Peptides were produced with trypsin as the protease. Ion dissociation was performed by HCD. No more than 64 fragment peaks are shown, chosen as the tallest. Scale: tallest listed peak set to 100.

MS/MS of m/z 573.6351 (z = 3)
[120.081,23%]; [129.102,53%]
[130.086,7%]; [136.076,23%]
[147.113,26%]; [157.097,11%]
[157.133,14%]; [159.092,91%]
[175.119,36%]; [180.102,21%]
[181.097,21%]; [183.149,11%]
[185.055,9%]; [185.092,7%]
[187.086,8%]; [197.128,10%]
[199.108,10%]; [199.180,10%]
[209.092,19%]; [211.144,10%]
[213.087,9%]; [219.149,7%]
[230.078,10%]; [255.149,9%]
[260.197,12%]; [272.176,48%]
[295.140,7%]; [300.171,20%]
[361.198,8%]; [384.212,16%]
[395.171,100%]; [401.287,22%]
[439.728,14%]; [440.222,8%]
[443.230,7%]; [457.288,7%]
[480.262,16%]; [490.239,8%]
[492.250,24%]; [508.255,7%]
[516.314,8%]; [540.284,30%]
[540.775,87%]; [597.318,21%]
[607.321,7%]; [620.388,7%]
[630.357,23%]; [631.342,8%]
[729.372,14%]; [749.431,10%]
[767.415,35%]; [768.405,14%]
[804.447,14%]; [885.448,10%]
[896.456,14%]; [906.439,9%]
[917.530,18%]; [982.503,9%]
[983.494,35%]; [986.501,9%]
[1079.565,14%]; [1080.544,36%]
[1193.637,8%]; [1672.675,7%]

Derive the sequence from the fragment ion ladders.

With a charge of 3+, the precursor at m/z 573.6351 amounts to 1717.883 Da as a neutral molecule.

y fragments, read from the C-terminus, starting with one water and one proton (19.018):
y1 175.119: +156.101 = R
y3 401.287: +226.168 = a gap consistent with L/I + L/I
y4 516.314: +115.027 = D
y5 630.357: +114.043 = N
y6 767.415: +137.058 = H
y7 896.456: +129.041 = a gap consistent with E
y8 983.494: +87.038 = S
y9 1080.544: +97.050 = P
y10 1193.637: +113.093 = L/I
Step from the last y ion to MH+: 525.25 = an unresolved gap

So far the sequence reads [525.25 Da]LPS[129.041 Da]HND[226.168 Da]R, with masses in place of the unread parts. Each L may be isoleucine.

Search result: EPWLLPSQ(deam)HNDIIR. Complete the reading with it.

525.25 Da is EPWL, whose residues add up to 525.259.
129.041 Da is Q(deam), whose residues add up to 129.043.
226.168 Da is II, whose residues add up to 226.168.
The peptide's calculated mass is 1717.879 Da.

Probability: 0.98
Assignments: 175.12 y1; 401.29 y3; 516.31 y4; 630.36 y5; 767.42 y6; 384.21 y6^2; 896.46 y7; 983.49 y8; 492.25 y8^2; 1080.54 y9; 540.78 y9^2; 1193.64 y10; 597.32 y10^2; 439.73 y7-H2O^2; 440.22 y7-NH3^2; 209.09 b2-H2O; 395.17 b3-H2O; 508.26 b4-H2O; 199.11 a2; 157.10 int(PS-CO); 183.15 int(LP-CO); 185.09 int(PS); 211.14 int(LP); 230.08 int(ND); 272.18 int(WL-CO); 300.17 int(WL); 159.09 Imm-W